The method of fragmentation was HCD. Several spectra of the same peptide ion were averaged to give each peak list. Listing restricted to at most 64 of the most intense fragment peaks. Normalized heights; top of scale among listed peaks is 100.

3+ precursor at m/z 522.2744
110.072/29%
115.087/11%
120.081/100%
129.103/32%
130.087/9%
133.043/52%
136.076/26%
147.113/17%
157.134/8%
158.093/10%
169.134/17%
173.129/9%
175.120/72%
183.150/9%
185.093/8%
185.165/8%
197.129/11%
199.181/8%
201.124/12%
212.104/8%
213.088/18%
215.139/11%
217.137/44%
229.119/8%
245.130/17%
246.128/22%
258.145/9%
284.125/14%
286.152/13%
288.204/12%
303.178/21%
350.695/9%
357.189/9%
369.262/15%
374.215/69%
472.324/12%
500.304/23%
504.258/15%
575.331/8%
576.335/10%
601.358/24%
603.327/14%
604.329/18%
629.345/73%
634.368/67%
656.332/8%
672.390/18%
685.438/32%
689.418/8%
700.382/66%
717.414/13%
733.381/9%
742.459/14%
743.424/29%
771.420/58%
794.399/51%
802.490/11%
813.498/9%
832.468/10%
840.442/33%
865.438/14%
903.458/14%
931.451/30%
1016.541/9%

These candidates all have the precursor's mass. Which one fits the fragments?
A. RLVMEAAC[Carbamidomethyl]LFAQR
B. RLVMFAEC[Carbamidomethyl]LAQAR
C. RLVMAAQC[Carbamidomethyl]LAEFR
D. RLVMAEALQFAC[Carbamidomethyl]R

Which one? A, RLVMEAAC[Carbamidomethyl]LFAQR.

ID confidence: very high
Fragment assignments: y1 = 175.120 | y2 = 303.178 | y3 = 374.215 | y5 = 634.368 | y6 = 794.399 | y7 = 865.438 | b3 = 369.262 | b4 = 500.304 | b5 = 629.345 | b6 = 700.382 | b6^2 = 350.695 | b7 = 771.420 | b8 = 931.451 | y1-NH3 = 158.093 | y2-NH3 = 286.152 | y3-NH3 = 357.189 | y4-NH3 = 504.258 | a5 = 601.358 | a6 = 672.390 | a7 = 743.424 | a8 = 903.458 | Imm-F = 120.081 | Imm-C(cam) = 133.043